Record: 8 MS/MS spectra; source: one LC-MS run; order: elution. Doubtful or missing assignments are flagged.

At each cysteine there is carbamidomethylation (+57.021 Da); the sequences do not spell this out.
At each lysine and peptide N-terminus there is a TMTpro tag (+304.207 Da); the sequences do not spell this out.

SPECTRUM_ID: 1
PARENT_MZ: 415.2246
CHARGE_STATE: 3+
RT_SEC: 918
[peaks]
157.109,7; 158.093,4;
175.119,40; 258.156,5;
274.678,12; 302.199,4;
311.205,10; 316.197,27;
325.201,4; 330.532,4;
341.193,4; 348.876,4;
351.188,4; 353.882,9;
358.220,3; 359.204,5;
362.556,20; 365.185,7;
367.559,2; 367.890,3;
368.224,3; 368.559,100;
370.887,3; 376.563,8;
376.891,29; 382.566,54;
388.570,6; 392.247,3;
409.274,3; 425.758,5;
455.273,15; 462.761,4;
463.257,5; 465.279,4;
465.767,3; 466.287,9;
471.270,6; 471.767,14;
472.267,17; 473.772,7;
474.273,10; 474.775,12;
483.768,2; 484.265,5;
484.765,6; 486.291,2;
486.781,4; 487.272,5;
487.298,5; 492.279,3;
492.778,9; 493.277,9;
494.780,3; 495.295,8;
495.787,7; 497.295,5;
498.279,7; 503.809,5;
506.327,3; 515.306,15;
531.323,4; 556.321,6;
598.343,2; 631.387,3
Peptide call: SRT(+79.97)PSRR
Posterior probability: 0.50
Other possibilities: something unlisted (confidence 0.50)
Ions assigned: 157.11 y1-18; 158.09 y1-17; 175.12 y1; 258.16 y4^2+; 274.68 b2^2+; 316.20 b3-98^2+; 341.19 int. PSR; 365.19 b3^2+; 382.57 parent-98^3+; 392.25 b1; 486.29 b6-98^2+; 497.30 y4-18; 498.28 y4-17; 515.31 y4; 531.32 b2-17; 598.34 y5-98; 631.39 b3-98

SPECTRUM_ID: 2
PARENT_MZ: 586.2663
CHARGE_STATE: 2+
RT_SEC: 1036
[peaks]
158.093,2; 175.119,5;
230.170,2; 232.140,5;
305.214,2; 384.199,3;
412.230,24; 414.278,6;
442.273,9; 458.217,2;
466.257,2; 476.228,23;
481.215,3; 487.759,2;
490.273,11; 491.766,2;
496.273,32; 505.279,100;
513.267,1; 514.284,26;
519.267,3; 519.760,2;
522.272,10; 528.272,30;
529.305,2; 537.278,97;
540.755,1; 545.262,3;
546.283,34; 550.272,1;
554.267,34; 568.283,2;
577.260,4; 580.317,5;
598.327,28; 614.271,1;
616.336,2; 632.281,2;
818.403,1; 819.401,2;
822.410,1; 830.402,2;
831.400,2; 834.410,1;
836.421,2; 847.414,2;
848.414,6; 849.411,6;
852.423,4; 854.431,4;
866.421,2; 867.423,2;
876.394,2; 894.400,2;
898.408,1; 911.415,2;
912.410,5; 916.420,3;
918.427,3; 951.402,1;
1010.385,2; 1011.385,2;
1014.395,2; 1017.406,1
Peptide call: HSS(+79.97)PM(+15.99)GR
Posterior probability: 0.99
Other possibilities: nothing close
Order taken from the database: P4-M5
Ions assigned: 158.09 y1-17; 175.12 y1; 232.14 y2; 305.21 whole tag; 412.23 y4-64; 414.28 a1; 442.27 b1; 458.22 y4-18; 476.23 y4; 529.31 b2; 537.28 parent-98^2+; 554.27 parent-64^2+; 577.26 parent-18^2+; 598.33 b3-98; 632.28 y6-98; 876.39 b5-64

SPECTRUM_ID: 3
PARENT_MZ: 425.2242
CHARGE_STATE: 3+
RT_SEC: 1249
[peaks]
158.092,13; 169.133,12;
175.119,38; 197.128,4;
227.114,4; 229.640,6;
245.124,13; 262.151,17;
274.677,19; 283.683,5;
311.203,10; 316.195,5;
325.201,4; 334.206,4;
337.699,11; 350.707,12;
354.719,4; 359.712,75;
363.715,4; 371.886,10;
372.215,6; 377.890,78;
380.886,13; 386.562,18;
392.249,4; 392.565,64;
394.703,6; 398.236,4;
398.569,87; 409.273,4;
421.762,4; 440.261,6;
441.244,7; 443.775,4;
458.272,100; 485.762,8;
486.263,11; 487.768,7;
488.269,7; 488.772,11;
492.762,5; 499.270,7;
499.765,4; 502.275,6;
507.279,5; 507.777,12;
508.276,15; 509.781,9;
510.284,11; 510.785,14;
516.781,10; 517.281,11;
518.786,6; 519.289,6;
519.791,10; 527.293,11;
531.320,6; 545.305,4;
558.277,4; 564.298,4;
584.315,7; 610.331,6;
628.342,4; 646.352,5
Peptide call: SRTS(+79.97)PVSR
Posterior probability: 0.80
Other possibilities: SRT(+79.97)SPVSR (confidence 0.20)
The doubt is over which residue is modified.
Ions assigned (best match): 158.09 y1-17; 169.13 int. PV-28; 175.12 y1; 197.13 int. PV; 229.64 y4^2+; 245.12 y2-17; 262.15 y2; 274.68 b2^2+; 316.20 b3-18^2+; 325.20 b3^2+; 359.71 b4-98^2+; 392.25 b1; 392.57 parent-98^3+; 440.26 y4-18; 441.24 y4-17; 458.27 y4; 527.29 y5-98; 531.32 b2-17; 628.34 y6-98

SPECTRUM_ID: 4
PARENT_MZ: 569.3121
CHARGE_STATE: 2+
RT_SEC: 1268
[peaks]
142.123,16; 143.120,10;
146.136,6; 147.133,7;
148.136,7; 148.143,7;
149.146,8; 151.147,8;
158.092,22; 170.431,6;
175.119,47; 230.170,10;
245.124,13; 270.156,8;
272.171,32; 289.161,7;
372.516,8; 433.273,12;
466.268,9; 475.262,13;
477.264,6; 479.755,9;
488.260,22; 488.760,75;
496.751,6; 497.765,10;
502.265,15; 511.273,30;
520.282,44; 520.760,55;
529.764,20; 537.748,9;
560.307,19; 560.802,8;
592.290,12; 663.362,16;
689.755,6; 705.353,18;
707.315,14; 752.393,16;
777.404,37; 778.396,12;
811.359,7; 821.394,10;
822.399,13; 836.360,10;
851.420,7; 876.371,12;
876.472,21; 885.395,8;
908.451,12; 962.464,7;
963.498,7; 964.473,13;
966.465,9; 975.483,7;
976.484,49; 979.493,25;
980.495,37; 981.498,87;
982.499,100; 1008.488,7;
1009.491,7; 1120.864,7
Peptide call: QTENVSR
Posterior probability: 0.65
Other possibilities: something unlisted (confidence 0.35)
Ions assigned: 158.09 y1-17; 175.12 y1; 245.12 y2-17; 433.27 b1; 475.26 y4; 560.31 parent-18^2+; 560.80 parent-17^2+; 663.36 b3; 705.35 y6; 777.40 b4; 876.47 b5; 963.50 b6

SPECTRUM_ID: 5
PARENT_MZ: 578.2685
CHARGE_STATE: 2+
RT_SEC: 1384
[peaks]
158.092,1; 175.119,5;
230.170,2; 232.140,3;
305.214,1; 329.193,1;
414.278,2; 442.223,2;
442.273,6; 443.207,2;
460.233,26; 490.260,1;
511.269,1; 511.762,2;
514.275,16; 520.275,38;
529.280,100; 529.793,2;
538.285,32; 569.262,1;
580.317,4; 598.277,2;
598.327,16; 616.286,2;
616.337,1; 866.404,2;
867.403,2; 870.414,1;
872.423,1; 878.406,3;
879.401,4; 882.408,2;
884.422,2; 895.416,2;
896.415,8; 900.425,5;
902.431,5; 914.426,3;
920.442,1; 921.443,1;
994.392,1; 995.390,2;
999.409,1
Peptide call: HSS(+79.97)PMGR
Posterior probability: 0.90
Other possibilities: HS(+79.97)SPMGR (confidence 0.10)
The doubt is over which residue is modified.
Order taken from the database: S2-S3, P4-M5
Ions assigned (best match): 158.09 y1-17; 175.12 y1; 232.14 y2; 305.21 whole tag; 414.28 a1; 442.22 b6-98^2+; 442.27 b1; 443.21 y4-17; 460.23 y4; 529.28 parent-98^2+; 569.26 parent-18^2+; 598.33 b3-98; 616.29 y6-98

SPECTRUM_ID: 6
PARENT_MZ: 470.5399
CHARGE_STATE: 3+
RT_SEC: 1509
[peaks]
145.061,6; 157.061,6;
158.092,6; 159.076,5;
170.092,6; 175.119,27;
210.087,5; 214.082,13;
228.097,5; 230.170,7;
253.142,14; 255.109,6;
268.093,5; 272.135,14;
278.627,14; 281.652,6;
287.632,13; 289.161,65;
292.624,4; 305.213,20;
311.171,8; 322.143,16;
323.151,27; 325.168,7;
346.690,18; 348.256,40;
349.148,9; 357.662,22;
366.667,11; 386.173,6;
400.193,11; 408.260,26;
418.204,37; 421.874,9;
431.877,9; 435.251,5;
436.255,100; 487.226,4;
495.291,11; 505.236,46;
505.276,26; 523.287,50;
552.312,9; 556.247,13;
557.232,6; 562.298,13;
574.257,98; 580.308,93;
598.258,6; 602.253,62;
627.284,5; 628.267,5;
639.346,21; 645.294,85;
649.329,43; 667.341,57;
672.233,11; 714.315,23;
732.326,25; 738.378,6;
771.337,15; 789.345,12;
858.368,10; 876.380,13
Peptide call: MSGSAS(+79.97)SENR
Posterior probability: 0.90
Other possibilities: MSGSASS(+79.97)ENR (confidence 0.10)
The doubt is over which residue is modified.
Order taken from the database: none
Ions assigned (best match): 145.06 int. SG; 158.09 y1-17; 159.08 int. SA; 175.12 y1; 272.14 y2-17; 287.63 y5-98^2+; 289.16 y2; 305.21 whole tag; 323.15 y6-98^2+; 366.67 y7-98^2+; 400.19 y3-18; 408.26 a1; 418.20 y3; 436.26 b1; 487.23 y4-18; 495.29 a2; 505.24 y4; 505.28 b2-18; 523.29 b2; 552.31 a3; 562.30 b3-18; 574.26 y5-98; 580.31 b3; 639.35 a4; 645.29 y6-98; 649.33 b4-18; 667.34 b4; 672.23 y5; 732.33 y7-98; 738.38 b5; 789.35 y8-98; 876.38 y9-98

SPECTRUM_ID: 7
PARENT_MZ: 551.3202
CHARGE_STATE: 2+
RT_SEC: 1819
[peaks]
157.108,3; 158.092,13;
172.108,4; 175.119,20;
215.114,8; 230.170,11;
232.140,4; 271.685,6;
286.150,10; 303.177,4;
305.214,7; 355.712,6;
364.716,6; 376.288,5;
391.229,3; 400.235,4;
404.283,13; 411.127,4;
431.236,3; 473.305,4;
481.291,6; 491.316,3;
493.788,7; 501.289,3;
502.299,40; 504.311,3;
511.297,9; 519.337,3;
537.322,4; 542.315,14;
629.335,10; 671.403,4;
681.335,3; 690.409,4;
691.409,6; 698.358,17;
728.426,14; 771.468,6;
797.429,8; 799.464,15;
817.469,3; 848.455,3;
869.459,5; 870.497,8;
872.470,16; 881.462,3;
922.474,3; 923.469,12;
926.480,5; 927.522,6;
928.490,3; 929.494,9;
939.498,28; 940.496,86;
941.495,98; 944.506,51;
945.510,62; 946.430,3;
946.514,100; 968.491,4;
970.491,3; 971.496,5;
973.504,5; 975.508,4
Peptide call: APAPGTAGR
Posterior probability: 0.45
Other possibilities: QPPTAAGR (confidence 0.15); something unlisted (confidence 0.40)
More than one peptide fits the precursor and some of the fragments.
Ions assigned (best match): 157.11 y1-18; 158.09 y1-17; 175.12 y1; 215.11 y2-17; 232.14 y2; 286.15 y3-17; 303.18 y3; 305.21 whole tag; 473.31 b2; 542.32 parent-18^2+; 629.34 y7; 771.47 a6; 799.46 b6; 870.50 b7; 927.52 b8

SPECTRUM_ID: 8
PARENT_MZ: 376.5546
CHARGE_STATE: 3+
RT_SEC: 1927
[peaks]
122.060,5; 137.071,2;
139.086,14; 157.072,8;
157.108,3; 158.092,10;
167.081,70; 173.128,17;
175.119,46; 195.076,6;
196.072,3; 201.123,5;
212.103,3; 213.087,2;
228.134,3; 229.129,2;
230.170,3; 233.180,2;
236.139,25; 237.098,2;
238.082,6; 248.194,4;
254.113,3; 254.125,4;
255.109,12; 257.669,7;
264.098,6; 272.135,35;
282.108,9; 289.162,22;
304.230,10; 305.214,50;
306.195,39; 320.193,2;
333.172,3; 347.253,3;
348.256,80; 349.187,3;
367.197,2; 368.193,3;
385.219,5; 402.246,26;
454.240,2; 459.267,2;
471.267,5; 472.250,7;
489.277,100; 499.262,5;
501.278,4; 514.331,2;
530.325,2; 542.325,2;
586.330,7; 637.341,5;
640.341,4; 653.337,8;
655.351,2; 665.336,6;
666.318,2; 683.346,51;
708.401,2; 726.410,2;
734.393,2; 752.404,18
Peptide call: APGSPAAPR
Posterior probability: 0.40
Other possibilities: something unlisted (confidence 0.60)
Ions assigned: 157.11 y1-18; 158.09 y1-17; 175.12 y1; 305.21 whole tag; 348.26 a1; 368.19 y8-17^2+; 530.33 b3; 637.34 y7-18; 655.35 y7; 734.39 y8-18; 752.40 y8

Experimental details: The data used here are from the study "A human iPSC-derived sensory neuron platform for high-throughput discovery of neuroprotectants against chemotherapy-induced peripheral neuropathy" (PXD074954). The specimen is from Homo sapiens. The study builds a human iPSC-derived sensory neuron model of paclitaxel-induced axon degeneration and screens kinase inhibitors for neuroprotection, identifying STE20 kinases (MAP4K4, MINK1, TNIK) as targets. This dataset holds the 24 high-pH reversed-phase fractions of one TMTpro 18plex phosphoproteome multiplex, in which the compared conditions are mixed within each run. The sample: run type: fraction series; extract: Fe-NTA phosphopeptide enrichment; fraction: 21. Protein cleavage by trypsin. Instrument: Orbitrap Ascend, HCD.